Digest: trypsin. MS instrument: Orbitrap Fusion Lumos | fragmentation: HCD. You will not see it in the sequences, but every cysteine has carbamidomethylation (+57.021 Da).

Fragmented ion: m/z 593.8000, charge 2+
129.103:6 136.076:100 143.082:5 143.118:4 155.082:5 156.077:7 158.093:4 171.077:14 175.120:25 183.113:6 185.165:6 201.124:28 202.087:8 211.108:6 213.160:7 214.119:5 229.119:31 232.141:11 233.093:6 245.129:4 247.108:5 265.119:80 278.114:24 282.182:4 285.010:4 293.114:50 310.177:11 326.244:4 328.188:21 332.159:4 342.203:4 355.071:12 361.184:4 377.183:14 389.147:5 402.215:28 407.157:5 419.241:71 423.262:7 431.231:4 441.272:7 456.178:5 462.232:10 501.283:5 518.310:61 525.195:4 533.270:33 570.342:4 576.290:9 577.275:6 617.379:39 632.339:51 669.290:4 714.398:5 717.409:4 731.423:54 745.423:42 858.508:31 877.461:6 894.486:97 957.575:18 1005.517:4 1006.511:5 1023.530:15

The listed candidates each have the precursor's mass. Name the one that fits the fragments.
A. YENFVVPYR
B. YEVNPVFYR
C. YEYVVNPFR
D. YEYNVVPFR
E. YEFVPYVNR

D

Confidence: 99%
Annotation: Y immonium = 136.076; y1-NH3 = 158.093; y1 = 175.120; internal NV = 214.119; internal PF = 245.129; a2 = 265.119; internal YN = 278.114; b2 = 293.114; internal YNV = 377.183; internal EYN-H2O = 389.147; y3-NH3 = 402.215; internal EYN = 407.157; y3 = 419.241; b3 = 456.178; y4-NH3 = 501.283; y4 = 518.310; y5 = 617.379; b5 = 669.290; y6-NH3 = 714.398; y6 = 731.423; y7-NH3 = 877.461; y7 = 894.486; y8-H2O = 1005.517; y8-NH3 = 1006.511; y8 = 1023.530